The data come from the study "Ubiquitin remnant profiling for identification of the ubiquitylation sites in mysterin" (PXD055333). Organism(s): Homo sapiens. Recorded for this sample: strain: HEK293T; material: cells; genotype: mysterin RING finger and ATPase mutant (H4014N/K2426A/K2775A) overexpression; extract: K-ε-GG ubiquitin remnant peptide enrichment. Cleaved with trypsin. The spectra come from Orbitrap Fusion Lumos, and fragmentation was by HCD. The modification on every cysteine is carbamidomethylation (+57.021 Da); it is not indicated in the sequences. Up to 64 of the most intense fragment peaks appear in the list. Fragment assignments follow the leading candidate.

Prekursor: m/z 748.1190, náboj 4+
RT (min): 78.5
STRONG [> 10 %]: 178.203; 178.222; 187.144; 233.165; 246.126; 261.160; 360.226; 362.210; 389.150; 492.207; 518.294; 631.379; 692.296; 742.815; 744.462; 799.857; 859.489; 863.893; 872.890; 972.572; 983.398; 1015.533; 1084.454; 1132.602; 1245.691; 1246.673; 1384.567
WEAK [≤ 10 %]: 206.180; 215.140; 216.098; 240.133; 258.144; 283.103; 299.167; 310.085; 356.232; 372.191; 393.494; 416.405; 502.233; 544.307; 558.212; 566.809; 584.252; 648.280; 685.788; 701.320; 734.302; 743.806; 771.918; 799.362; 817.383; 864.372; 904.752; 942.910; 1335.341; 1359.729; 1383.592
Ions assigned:
- y3 +K[GG]EK, 518.294
- y4 +L, 631.379
- y5 +I, 744.462
- y6 +D, 859.489
- y7 +L, 972.572
- y8 +C, 1132.602
- y8²⁺, 566.809
- y9 +I, 1245.691
- y10 +N, 1359.729
- b2 +FL, 261.160
- b3 +T, 362.210
- b15²⁺, 872.890
- y2-H2O, 258.144
- b15-H2O²⁺, 863.893
- b15-NH3²⁺, 864.372
- a2, 233.165
- internal LT-CO, 187.144
- internal LT, 215.140
- internal LK[GG], 356.232
- internal CLD, 389.150
- internal ICLD, 502.233
- internal PCYH, 558.212
Putative peptide: FLTPCYHPNVDTQGNICLDILK[GG]EK, probable
PTMs: a diglycine remnant of ubiquitin on K22 | Elemental formula: C131H205N35O41S2 | Explained intensity: 61% | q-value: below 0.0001 | Measured neutral mass: 2988.447 Da | Stretches of unproven order: F1-L2, P4-G14, K22-K24